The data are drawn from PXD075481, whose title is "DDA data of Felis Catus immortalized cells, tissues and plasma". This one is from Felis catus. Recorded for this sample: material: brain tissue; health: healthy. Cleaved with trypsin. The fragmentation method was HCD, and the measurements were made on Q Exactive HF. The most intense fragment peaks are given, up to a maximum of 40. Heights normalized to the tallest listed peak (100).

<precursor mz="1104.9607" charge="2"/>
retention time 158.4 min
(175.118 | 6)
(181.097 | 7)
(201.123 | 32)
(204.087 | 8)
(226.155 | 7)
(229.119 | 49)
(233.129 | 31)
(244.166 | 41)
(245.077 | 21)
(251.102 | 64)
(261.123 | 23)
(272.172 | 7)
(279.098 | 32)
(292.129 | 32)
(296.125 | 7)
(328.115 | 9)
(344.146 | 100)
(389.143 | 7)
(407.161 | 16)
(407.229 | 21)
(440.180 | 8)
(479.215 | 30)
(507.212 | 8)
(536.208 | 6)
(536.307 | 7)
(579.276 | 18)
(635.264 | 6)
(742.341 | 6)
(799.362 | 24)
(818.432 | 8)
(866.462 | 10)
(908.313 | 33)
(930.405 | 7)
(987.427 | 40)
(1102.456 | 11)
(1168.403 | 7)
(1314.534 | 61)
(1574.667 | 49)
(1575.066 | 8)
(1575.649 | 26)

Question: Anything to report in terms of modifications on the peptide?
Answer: None.

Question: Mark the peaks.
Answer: a2+ 201.123 | y2-H2O+ 226.155 | b2+ 229.119 | internal PY-CO 233.129 | y2+ 244.166 | internal ED 245.077 | internal DY-CO 251.102 | internal PY 261.123 | internal DY 279.098 | internal YQ 292.129 | internal PDD 328.115 | b3+ 344.146 | y3+ 407.229 | a4+ 479.215 | b4+ 507.212 | y5+ 579.276 | b5+ 635.264 | y6+ 742.341 | y7+ 799.362 | y8+ 930.405 | y9+ 987.427 | y10+ 1102.456 | y12+ 1314.534 | y14+ 1574.667

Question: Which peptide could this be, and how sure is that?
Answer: VEDYQPYPDDGMGYGDYPK [0.99]

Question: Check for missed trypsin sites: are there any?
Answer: None were missed.

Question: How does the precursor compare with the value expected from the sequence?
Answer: The expected m/z is 1104.9570, making the error +3.4 ppm.